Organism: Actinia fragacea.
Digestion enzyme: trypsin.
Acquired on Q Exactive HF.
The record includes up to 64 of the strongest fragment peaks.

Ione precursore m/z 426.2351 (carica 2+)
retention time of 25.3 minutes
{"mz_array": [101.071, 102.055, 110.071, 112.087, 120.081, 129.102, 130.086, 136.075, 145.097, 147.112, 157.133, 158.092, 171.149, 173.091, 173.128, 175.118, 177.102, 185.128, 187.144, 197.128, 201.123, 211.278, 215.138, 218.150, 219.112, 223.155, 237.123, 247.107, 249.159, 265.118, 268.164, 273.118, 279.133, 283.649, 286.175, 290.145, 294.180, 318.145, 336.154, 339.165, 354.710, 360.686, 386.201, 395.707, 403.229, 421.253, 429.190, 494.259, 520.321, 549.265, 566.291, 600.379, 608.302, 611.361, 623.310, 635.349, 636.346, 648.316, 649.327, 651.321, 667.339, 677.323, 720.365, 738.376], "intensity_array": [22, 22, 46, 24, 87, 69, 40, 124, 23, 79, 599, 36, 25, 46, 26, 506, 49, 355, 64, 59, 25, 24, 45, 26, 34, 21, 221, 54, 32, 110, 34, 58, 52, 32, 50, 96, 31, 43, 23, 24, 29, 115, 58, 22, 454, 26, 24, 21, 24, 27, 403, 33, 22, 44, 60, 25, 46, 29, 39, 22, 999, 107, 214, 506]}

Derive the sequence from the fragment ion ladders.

For the precursor at m/z 426.2351 in charge state 2+, the neutral mass is 850.456 Da.

y series read C-terminus first; origin at water plus a proton (19.018):
y1 175.118: +156.100 = R
y2 290.145: +115.027 = D
y3 403.229: +113.084 = L/I
y4 566.291: +163.062 = Y
y5 667.339: +101.048 = T
y6 738.376: +71.037 = A
Remainder from the last y ion to MH+: 113.09 = L/I

In the b series, reading runs from the N-terminus and begins at a proton (1.007):
b2 185.128: +184.121 = possibly A + L/I
b3 286.175: +101.047 = T

Record: peptide LATYIDR, matched; mass 850.455 Da, calculated. These steps cannot tell L from I.

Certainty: high, 99%
Peak identities: {"667.339": "y5", "157.133": "a2", "738.376": "y6", "175.118": "y1", "403.229": "y3", "566.291": "y4", "185.128": "b2", "237.123": "internal TY-CO", "720.365": "y6-H2O", "136.075": "Imm-Y", "360.686": "y6-H2O^2+", "265.118": "internal TY", "290.145": "y2", "273.118": "y2-NH3", "386.201": "y3-NH3", "247.107": "internal TY-H2O", "286.175": "b3", "173.091": "internal AT", "318.145": "internal ATY-H2O", "649.327": "y5-H2O", "158.092": "y1-NH3", "268.164": "b3-H2O", "283.649": "y4^2+", "549.265": "y4-NH3", "112.087": "Imm-R-NH3", "145.097": "internal AT-CO", "336.154": "internal ATY"}